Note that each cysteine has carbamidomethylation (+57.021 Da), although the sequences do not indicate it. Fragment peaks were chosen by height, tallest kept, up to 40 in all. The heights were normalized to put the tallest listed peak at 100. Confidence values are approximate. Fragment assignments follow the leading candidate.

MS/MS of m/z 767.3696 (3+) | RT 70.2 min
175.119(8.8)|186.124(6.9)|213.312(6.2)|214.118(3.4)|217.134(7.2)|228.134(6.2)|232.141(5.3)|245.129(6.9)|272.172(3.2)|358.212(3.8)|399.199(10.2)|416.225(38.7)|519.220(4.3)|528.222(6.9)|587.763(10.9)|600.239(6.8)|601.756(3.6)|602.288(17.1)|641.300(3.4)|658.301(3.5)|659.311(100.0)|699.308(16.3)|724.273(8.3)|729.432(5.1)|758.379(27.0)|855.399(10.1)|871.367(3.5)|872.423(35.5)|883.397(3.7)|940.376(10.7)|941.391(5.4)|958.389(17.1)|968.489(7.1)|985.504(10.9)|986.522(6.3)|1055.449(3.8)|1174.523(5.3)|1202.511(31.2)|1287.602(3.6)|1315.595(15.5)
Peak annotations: {"175.12": "y1 +R", "232.14": "y2 +G", "416.23": "y4 +PS", "602.29": "y6 +GE", "659.31": "y7 +G", "758.38": "y8 +V", "872.42": "y9 +N", "985.50": "y10 +L", "600.24": "b5", "699.31": "b6 +V", "871.37": "b8 +N[Deamidated]G", "958.39": "b9 +S", "1055.45": "b10 +P", "528.22": "b10^2", "1202.51": "b11 +F", "601.76": "b11^2", "1315.60": "b12 +L", "658.30": "b12^2", "399.20": "y4-17", "641.30": "y7-18", "855.40": "y9-17", "968.49": "y10-17", "940.38": "b9-18", "519.22": "b10-18^2", "1174.52": "a11", "1287.60": "a12", "186.12": "int. NV-28", "214.12": "int. NV", "217.13": "int. PF-28", "228.13": "int. LN", "245.13": "int. PF", "358.21": "int. PFL"}
Ranked matches:
* FADEHVN[Deamidated]GSPFLLNVGGEPSGR, highly likely
Mods: deamidation on N7 | Bond coverage: 14 of 21 | Species: Dreissena polymorpha

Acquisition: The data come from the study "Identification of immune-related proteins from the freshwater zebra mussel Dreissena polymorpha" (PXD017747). In terms of species, the sample is from Dreissena polymorpha. The protease used was trypsin. The measurements were made on Q Exactive HF.